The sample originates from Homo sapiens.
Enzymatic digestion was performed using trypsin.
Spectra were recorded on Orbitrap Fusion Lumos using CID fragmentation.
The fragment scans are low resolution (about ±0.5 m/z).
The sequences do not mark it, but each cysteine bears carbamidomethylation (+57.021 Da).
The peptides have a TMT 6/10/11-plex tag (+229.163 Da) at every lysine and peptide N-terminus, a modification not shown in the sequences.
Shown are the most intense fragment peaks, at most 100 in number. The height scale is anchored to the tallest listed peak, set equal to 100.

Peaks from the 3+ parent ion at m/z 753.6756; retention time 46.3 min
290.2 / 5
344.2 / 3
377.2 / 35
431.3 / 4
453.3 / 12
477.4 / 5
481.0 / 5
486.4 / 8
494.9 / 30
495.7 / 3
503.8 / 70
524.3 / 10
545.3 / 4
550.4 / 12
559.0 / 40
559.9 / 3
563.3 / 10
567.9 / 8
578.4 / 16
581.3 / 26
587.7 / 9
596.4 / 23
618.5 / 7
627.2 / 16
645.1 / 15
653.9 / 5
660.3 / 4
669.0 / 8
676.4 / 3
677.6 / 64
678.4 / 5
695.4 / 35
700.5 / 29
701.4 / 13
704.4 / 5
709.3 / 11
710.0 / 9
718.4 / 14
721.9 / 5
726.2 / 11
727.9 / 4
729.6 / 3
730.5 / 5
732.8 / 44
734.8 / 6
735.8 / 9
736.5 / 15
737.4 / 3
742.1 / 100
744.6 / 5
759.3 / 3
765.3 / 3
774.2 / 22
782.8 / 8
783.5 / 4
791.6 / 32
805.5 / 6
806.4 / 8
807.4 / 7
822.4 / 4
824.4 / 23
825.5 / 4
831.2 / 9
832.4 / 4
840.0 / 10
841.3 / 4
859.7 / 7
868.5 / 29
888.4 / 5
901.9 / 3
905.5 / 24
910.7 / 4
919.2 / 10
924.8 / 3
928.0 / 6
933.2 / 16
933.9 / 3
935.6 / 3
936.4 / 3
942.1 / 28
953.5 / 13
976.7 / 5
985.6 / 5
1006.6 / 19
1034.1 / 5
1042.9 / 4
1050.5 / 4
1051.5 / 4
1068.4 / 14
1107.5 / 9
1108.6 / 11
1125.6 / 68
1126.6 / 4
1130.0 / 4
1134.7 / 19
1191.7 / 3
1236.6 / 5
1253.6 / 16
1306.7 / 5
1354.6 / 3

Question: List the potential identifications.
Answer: NSFVNNTQGDEENGFSDR
ID confidence: high

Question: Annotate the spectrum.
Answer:
| m/z | ion |
|---|---|
| 290.2 | y2 +DR |
| 377.2 | y3 +S |
| 524.3 | y4 +F |
| 581.3 | y5 +G |
| 695.4 | y6 +N |
| 824.4 | y7 +E |
| 953.5 | y8 +E |
| 1068.4 | y9 +D |
| 1125.6 | y10 +G |
| 1253.6 | y11 +Q |
| 627.2 | y11(2+) |
| 1354.6 | y12 +T |
| 734.8 | y13(2+) +N |
| 344.2 | b1 +N |
| 431.3 | b2 +S |
| 578.4 | b3 +F |
| 677.6 | b4 +V |
| 791.6 | b5 +N |
| 905.5 | b6 +N |
| 453.3 | b6(2+) |
| 1006.6 | b7 +T |
| 503.8 | b7(2+) |
| 1134.7 | b8 +Q |
| 1191.7 | b9 +G |
| 596.4 | b9(2+) |
| 1306.7 | b10 +D |
| 653.9 | b10(2+) |
| 718.4 | b11(2+) +E |
| 840.0 | b13(2+) +EN |
| 868.5 | b14(2+) +G |
| 942.1 | b15(2+) +F |
| 985.6 | b16(2+) +S |
| 806.4 | y7-H2O |
| 935.6 | y8-H2O |
| 1050.5 | y9-H2O |
| 1051.5 | y9-NH3 |
| 1107.5 | y10-H2O |
| 1236.6 | y11-NH3 |
| 669.0 | y12-H2O(2+) |
| 645.1 | b10-H2O(2+) |
| 933.2 | b15-H2O(2+) |
| 1034.1 | b17-H2O(2+) |
| 550.4 | a3 |
| 563.3 | y10(2+) or y5-H2O |
| 825.5 | y7+i |
| 1126.6 | y10+i |

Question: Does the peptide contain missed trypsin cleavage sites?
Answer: None present.

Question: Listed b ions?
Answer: b1, b2, b3, b4, b5, b6, b7, b8, b9, b10, b11, b13, b14, b15 and b16.

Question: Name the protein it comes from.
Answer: Rho GTPase-activating protein 5 (ARHGAP5, Q13017), residues 1123 to 1140.

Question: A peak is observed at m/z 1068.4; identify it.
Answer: The ion y9 accounts for m/z 1068.4: the last 9 residues (DEENGFSDR), charge 1+.